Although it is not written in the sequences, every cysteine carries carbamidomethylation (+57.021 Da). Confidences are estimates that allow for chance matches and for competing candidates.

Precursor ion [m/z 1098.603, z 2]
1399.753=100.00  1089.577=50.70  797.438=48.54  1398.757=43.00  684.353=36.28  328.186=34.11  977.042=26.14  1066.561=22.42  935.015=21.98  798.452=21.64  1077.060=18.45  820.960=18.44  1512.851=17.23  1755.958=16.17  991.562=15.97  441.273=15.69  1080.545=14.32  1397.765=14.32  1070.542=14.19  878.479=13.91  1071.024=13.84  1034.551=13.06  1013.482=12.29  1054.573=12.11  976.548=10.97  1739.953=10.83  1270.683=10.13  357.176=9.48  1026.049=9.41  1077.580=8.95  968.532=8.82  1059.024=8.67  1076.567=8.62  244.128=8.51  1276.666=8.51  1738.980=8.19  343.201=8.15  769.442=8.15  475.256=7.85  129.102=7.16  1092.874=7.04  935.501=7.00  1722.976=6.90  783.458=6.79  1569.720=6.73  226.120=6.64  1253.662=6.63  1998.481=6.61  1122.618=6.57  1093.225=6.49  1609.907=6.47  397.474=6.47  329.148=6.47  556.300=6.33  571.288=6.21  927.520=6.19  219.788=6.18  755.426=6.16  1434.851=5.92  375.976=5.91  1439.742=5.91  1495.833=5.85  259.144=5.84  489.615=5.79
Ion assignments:
  1399.753 y13
  1089.577 prec-H2O 2+
  797.438 b7
  684.353 b6
  328.186 b3
  935.015 y17 2+
  820.960 y15 2+
  1512.851 y14
  1755.958 y16
  991.562 y18 2+
  441.273 b4
  878.479 y16 2+
  357.176 int(IDQ)
  244.128 y2-H2O
  343.201 y3-H2O
  475.256 y4
  129.102 y1-H2O
  1253.662 b11
  1122.618 b10
  329.148 int(NVD)
  556.300 b5
  1495.833 y14-NH3
Potential peptides:
1. DVIIDQLPDLMGLKAVNVDK (probable, 90%)
Matched intensity: 51%; Backbone bonds with an ion: 9 of 19; Observed mass: 2195.191 Da

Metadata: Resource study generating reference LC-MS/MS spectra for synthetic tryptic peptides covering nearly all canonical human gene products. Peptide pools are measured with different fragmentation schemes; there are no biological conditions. The sample: run type: standard. The data were collected using HCD fragmentation. The sample consists of synthetic peptides.